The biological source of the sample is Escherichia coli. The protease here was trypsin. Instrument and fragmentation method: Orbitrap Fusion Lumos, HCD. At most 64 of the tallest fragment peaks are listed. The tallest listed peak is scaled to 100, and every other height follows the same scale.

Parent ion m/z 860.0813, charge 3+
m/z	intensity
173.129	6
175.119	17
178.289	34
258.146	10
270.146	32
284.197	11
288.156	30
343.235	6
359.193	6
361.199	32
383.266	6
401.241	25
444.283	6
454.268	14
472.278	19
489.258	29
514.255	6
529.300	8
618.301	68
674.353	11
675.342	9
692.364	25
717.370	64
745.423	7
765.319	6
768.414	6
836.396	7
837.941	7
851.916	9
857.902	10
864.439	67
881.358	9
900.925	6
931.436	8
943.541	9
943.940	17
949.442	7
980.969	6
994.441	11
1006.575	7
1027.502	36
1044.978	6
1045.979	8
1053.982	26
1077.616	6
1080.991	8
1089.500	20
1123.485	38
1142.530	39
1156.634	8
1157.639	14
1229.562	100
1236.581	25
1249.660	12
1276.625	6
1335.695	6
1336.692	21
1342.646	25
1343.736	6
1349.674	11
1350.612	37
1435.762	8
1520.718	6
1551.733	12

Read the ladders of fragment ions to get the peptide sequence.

With a charge of 3+, the precursor at m/z 860.0813 amounts to 2577.222 Da as a neutral molecule.

With water plus a proton (19.018) as the starting point, the y ladder from the C-terminus reads:
y1 175.119: +156.101 = R
y2 361.199: +186.080 = W
y3 489.258: +128.059 = Q
y4 618.301: +129.043 = E
y5 717.370: +99.069 = V
y6 864.439: +147.069 = F
y7 1027.502: +163.063 = Y
y8 1142.530: +115.028 = D
y9 1229.562: +87.032 = S
y10 1342.646: +113.084 = L/I
Difference between MH+ and the last y ion: 1235.58 = an unread stretch

b series (read from the N-terminus; start 1.007, a proton):
b 288.156: +287.149 = a gap that fits M + R (order open)
b 401.241: +113.085 = L/I
b 472.278: +71.037 = A
b 529.300: +57.022 = G
b 692.364: +163.064 = Y
b 1236.581: +544.217 = an unread stretch
b 1349.674: +113.093 = L/I
b 1551.733: +202.059 = a gap that fits A + M, or D + S (order open)

Partial sequence: (287.149 Da)LAGY(544.217 Da)LSDYFVEQWR. Each L may be isoleucine.

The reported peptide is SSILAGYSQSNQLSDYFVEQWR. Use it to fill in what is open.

287.149: SSI, 287.148 by calculation
544.217: SQSNQ, 544.224 by calculation
The whole peptide comes to 2577.214 Da, against 2577.222 measured.

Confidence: 0.99
Peak annotations: 175.119 -> y1, 270.146 -> b3-18, 288.156 -> b3, 361.199 -> y2, 401.241 -> b4, 444.283 -> a5, 454.268 -> b5-18, 472.278 -> b5, 489.258 -> y3, 514.255 -> y7^2, 529.300 -> b6, 618.301 -> y4, 674.353 -> b7-18, 692.364 -> b7, 717.370 -> y5, 836.396 -> y13^2, 864.439 -> y6, 943.940 -> y15^2, 1027.502 -> y7, 1044.978 -> y17-18^2, 1053.982 -> y17^2, 1080.991 -> y18-17^2, 1089.500 -> y18^2, 1142.530 -> y8, 1229.562 -> y9, 1236.581 -> b12, 1342.646 -> y10, 1349.674 -> b13, 1551.733 -> b15